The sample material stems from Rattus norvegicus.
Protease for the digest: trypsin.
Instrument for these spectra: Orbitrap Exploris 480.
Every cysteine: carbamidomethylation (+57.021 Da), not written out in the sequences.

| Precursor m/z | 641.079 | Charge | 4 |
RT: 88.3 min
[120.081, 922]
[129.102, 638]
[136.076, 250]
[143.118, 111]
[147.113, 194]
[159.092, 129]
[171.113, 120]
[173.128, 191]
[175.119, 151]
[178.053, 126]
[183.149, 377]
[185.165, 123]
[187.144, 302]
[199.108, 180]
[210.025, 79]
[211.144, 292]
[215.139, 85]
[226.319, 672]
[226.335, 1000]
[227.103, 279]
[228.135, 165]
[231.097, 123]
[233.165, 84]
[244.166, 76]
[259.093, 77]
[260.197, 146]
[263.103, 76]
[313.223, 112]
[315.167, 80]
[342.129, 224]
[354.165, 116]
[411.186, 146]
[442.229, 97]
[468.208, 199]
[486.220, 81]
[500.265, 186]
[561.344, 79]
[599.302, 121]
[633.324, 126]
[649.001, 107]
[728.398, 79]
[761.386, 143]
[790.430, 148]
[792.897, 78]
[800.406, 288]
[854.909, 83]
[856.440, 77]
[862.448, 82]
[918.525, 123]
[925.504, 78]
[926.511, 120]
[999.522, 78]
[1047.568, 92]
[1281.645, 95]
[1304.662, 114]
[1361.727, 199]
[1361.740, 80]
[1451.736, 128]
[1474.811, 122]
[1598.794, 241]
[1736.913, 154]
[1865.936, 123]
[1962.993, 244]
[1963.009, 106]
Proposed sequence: EELGGLPEDFLNSLEKTEDGKLK
Match confidence: 99%
Other candidates: n/a
Modifications: none | Elemental formula: C112H181N27O41 | Intensity explained: 37% | Backbone bonds with an ion: 12 of 22 | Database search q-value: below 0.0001 | Source protein: Thimet oligopeptidase (Thop1, P24155) | Position in protein: 194-216 | Organism: Rattus norvegicus | Residues the ladder does not order: L3-G5, D9-F10, N12-L14, T17-K21
Ion assignments: 120.081 -> F immonium | 129.102 -> y1-18 | 147.113 -> y1 | 228.135 -> internal LGG | 231.097 -> a2 | 259.093 -> b2 | 260.197 -> y2 | 315.167 -> internal LNS | 342.129 -> internal PED | 354.165 -> b3-18 | 411.186 -> b4-18 | 468.208 -> b5-18 | 486.220 -> b5 | 599.302 -> b6 | 790.430 -> y7 | 918.525 -> y8 | 1047.568 -> y9 | 1361.727 -> y12 | 1474.811 -> y13 | 1736.913 -> y15 | 1865.936 -> y16 | 1963.009 -> y17